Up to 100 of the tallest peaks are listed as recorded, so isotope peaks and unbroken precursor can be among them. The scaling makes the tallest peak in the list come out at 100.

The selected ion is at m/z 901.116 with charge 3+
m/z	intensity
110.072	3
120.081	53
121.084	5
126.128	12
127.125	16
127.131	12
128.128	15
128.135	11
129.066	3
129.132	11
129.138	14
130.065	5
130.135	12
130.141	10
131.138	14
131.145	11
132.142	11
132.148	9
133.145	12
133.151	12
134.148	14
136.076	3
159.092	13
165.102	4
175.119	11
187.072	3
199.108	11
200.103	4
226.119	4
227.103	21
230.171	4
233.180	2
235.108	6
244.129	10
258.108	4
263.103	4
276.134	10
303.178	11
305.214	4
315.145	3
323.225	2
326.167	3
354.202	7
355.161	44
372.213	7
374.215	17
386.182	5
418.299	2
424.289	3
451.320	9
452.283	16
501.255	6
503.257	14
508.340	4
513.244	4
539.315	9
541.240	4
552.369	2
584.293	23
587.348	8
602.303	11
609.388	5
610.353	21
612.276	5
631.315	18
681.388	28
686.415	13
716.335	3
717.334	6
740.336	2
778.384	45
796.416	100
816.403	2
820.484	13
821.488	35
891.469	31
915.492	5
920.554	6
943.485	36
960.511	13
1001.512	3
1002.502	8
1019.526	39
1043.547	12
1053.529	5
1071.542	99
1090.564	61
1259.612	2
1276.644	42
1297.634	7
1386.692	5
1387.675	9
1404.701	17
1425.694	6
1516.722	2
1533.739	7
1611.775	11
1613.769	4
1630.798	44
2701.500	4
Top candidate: (+304.21)-FSAADFQPEQWAQLFQEAGAR
How sure: 99%
Could also be: -
Elemental formula: C117[13C]7H178N30[15N]2O36
Calculated mass: 2700.3257 Da
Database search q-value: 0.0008
Taxon: Python bivittatus
Precursor neutral mass: 2700.326 Da
Peaks accounted for:
120.081  Imm-F
121.084  Imm-F 13C
126.128  reporter
127.125  reporter
127.131  reporter
128.128  reporter
128.135  reporter
129.066  internal AG
129.132  reporter
129.138  reporter
130.135  reporter
130.141  reporter
131.138  reporter
131.145  reporter
132.142  reporter
132.148  reporter
133.145  reporter
133.151  reporter
134.148  reporter
159.092  Imm-W
175.119  y1
187.072  internal AD
199.108  internal PE-CO
200.103  internal AQ
226.119  internal QP
227.103  internal PE
235.108  internal DF-CO
258.108  internal EQ
263.103  internal DF
276.134  internal FQ
303.178  y3
305.214  whole tag
315.145  internal QW
355.161  internal QPE
374.215  y4
386.182  internal QWA
424.289  a1
452.283  b1
503.257  y5
539.315  b2
541.240  internal PEQW
610.353  b3
612.276  internal PEQWA
631.315  y6
681.388  b4
740.336  internal PEQWAQ
778.384  y7
796.416  b5
891.469  y8
915.492  a6
943.485  b6
1001.512  y9-H2O
1002.502  y9-NH3
1019.526  y9
1043.547  a7
1053.529  b7-H2O
1071.542  b7
1090.564  y10
1259.612  y11-NH3
1276.644  y11
1297.634  b9
1386.692  y12-H2O
1387.675  y12-NH3
1404.701  y12
1425.694  b10
1516.722  y13-NH3
1533.739  y13
1611.775  b11
1613.769  y14-NH3
1630.798  y14

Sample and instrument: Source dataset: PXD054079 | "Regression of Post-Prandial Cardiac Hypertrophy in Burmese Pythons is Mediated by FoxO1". The sample was prepared from Python bivittatus. Sample conditions: material: heart ventricle tissue; mixed: pooled feeding timepoints (TMT multiplex). The proteins underwent trypsin digestion. Acquisition instrument: Q Exactive HF-X. Processing: isotope clusters collapsed and converted to charge 1; other peaks left as measured.